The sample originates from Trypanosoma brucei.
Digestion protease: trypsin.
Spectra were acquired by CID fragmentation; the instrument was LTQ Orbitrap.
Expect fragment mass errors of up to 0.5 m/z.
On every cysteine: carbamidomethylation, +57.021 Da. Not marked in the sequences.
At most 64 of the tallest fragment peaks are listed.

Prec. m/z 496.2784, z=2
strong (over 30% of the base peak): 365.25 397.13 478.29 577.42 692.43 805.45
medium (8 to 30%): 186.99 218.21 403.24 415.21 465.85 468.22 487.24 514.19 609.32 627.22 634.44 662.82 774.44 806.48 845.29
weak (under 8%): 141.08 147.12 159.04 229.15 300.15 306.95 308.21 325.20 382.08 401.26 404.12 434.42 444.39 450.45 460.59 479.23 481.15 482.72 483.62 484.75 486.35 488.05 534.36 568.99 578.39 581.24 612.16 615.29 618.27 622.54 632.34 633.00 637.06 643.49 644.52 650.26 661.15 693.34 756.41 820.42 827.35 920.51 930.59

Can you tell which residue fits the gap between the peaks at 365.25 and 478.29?
The match is leucine or isoleucine (L/I): gap 113.04, residue mass 113.08.

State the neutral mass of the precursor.
990.542 Da, found by subtracting 1.00728 from the m/z and multiplying the difference by 2.

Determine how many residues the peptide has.
Residues: 9.

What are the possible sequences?
#1 ADLDVIFAK (confidence 99%)

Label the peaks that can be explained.
y1	147.12
a2	159.04
b2	186.99
y2	218.21
b3	300.15
y3	365.25
b4-H2O	397.13
y7++	403.24
b4	415.21
y4	478.29
y4 M+1	479.23
p-H2O++	487.24
b5	514.19
y5	577.42
y5 M+1	578.39
b6-H2O	609.32
b6	627.22
y6	692.43
y6 M+1	693.34
b7-H2O	756.41
b7	774.44
y7	805.45
y7 M+1	806.48
b8-H2O	827.35
b8	845.29
y8	920.51

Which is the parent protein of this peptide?
carboxypeptidase Taq (Tb11.02.0100, Q386R0), residues 451 to 459.